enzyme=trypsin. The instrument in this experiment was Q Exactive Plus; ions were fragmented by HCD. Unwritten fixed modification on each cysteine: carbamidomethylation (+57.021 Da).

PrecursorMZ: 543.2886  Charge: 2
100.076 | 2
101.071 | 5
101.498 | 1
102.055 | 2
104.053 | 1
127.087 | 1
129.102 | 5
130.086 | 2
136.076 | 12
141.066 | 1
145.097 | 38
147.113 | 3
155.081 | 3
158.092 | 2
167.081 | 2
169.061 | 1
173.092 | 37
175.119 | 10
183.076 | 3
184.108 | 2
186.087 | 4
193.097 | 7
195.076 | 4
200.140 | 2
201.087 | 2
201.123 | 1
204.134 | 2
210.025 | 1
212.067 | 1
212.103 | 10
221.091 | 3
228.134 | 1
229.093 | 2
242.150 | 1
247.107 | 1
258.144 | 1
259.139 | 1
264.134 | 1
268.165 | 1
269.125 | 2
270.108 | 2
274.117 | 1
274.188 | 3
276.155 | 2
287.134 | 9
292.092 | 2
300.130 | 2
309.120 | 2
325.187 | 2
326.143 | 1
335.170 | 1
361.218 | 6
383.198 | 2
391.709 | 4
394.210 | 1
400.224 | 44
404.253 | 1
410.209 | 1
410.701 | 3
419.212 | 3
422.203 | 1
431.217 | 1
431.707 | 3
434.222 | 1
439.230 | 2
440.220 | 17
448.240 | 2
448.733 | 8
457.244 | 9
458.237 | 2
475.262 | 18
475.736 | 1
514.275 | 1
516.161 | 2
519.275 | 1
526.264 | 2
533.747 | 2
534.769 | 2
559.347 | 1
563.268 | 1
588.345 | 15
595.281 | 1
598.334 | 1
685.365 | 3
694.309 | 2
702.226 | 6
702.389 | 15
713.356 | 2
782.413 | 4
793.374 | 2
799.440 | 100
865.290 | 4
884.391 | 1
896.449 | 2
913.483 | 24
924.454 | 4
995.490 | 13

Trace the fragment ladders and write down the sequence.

The 2+ precursor ion, m/z 543.2886, has neutral mass 1084.563 Da.

y series, reading in from the C-terminus, initial value water plus a proton (19.018):
y1 175.119: +156.101 = R
y2 274.188: +99.069 = V
y3 361.218: +87.030 = S
y4 475.262: +114.044 = N
y5 588.345: +113.083 = L/I
y6 702.389: +114.044 = N
y7 799.440: +97.051 = P
y8 913.483: +114.043 = N
The last y ion falls 172.09 short of MH+, which corresponds to maybe A + T; order not shown

b ions read from the N-terminal end; the starting point is a proton (1.007):
b2 173.092: +172.085 = maybe A + T; order not shown
b3 287.134: +114.042 = N

What the steps support is (172.085 Da)NPNLNSVR; they leave the rest open. Any L could be I.

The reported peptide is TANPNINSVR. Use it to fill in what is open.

Gap 172.085 -> TA (172.085)
Whole peptide: calculated 1084.563 Da, measured 1084.563.

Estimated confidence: 0.99
Fragment ions: 145.10 is a2, 155.08 is b2-H2O, 158.09 is y1-NH3, 173.09 is b2, 175.12 is y1, 184.11 is int(NP-CO), 186.09 is int(AN), 200.14 is int(NI-CO), 212.10 is int(NP), 228.13 is int(NI), 259.14 is a3, 269.13 is b3-H2O, 270.11 is b3-NH3, 274.19 is y2, 287.13 is b3, 325.19 is int(PNI), 326.14 is int(NPN), 361.22 is y3, 391.71 is y7-NH3^2, 400.22 is y7^2, 439.23 is int(NPNI), 448.24 is y8-H2O^2, 448.73 is y8-NH3^2, 457.24 is y8^2, 458.24 is y4-NH3, 475.26 is y4, 526.26 is int(PNINS), 534.77 is prec-NH3^2, 588.35 is y5, 685.37 is y6-NH3, 702.39 is y6, 782.41 is y7-NH3, 799.44 is y7, 896.45 is y8-NH3, 913.48 is y8